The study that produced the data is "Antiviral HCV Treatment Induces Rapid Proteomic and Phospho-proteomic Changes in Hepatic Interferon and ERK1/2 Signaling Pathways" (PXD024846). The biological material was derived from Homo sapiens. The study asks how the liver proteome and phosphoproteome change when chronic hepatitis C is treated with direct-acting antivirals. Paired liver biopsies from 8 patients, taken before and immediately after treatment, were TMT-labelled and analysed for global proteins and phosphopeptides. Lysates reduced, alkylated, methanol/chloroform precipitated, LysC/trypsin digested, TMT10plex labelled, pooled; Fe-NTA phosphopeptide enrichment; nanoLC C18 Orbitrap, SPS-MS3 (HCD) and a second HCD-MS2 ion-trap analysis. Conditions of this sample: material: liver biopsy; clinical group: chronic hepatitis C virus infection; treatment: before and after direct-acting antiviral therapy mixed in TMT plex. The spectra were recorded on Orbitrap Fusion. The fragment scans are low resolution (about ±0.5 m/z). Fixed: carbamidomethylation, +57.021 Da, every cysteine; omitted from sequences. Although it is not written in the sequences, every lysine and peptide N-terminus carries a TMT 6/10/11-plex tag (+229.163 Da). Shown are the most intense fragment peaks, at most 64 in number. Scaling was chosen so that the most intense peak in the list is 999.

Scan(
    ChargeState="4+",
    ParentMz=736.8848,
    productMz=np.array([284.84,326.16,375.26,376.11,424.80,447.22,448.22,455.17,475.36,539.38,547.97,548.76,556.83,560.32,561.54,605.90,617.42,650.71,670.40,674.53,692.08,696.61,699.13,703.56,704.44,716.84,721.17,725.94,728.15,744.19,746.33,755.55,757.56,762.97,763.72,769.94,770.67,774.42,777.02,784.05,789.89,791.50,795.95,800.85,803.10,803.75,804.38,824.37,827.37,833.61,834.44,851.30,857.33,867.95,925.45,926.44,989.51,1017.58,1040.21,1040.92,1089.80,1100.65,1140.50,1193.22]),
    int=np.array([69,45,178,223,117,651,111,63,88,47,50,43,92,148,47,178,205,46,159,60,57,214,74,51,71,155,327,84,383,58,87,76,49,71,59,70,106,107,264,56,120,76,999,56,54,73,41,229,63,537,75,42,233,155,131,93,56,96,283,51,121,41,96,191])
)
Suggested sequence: RS(ph)ITVTQDEGIRPSTTM(ox)EGLAK (prob. 0.75); RSIT(ph)VTQDEGIRPSTTM(ox)EGLAK (prob. 0.10); RSITVT(ph)QDEGIRPSTTM(ox)EGLAK (prob. 0.10)
Localization is not certain.
Protein: 3-ketoacyl-CoA thiolase, peroxisomal (ACAA1, P09110); Species: Homo sapiens; Measured neutral mass: 2943.510 Da
Fragment ions (top candidate): 795.95 (b19+++), 447.22 (y2), 833.61 (b12++ or b20+++), 1040.21 (y17++), 777.02 (b18+++), 857.33 (b21+++), 824.37 (b12-H2O++ or b21-H3PO4+++), 376.11 (y1), 617.42 (y4), 1193.22 (b19++), 605.90 (b8++), 670.40 (b9++), 867.95 (y14++), 560.32 (y3), 925.45 (y15++ or b14++), 1089.80 (y18++), 448.22 (y2 iso1), 1017.58 (b16-H2O++), 1140.50 (y19++), 556.83 (b8-H3PO4++), 746.33 (y5), 755.55 (b11++), 284.84 (b3-H3PO4++), 455.17 (b2-H3PO4), 989.51 (y16++)